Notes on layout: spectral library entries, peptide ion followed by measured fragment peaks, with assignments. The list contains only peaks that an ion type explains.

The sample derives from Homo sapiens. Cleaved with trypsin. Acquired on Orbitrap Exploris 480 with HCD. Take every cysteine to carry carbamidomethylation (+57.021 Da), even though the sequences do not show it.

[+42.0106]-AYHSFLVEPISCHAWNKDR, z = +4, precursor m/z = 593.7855
m/z=120.081 I=38 assignment=immonium F
m/z=136.077 I=33 assignment=immonium Y
m/z=175.119 I=65 assignment=y1
m/z=414.176 I=29 assignment=b3
m/z=483.202 I=39 assignment=b4-H2O
m/z=543.750 I=28 assignment=y8^2
m/z=587.268 I=47 assignment=y9^2
m/z=630.270 I=45 assignment=b5-H2O
m/z=643.804 I=46 assignment=y10^2
m/z=648.279 I=45 assignment=b5
m/z=692.338 I=100 assignment=y11^2
m/z=748.352 I=36 assignment=y12-NH3^2
m/z=761.367 I=90 assignment=b6
m/z=789.396 I=41 assignment=y6
m/z=926.450 I=41 assignment=y7
Certainty: 99%

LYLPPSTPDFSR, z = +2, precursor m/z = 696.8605
m/z=136.077 I=32 assignment=immonium Y
m/z=175.120 I=26 assignment=y1
m/z=211.145 I=7 assignment=int(LP)
m/z=249.161 I=59 assignment=a2
m/z=277.156 I=54 assignment=b2
m/z=409.225 I=12 assignment=y3
m/z=453.722 I=16 assignment=y8^2
m/z=502.248 I=100 assignment=y9^2
m/z=621.299 I=33 assignment=y5
m/z=809.386 I=17 assignment=y7
m/z=906.430 I=67 assignment=y8
m/z=1003.491 I=70 assignment=y9
Certainty: 99%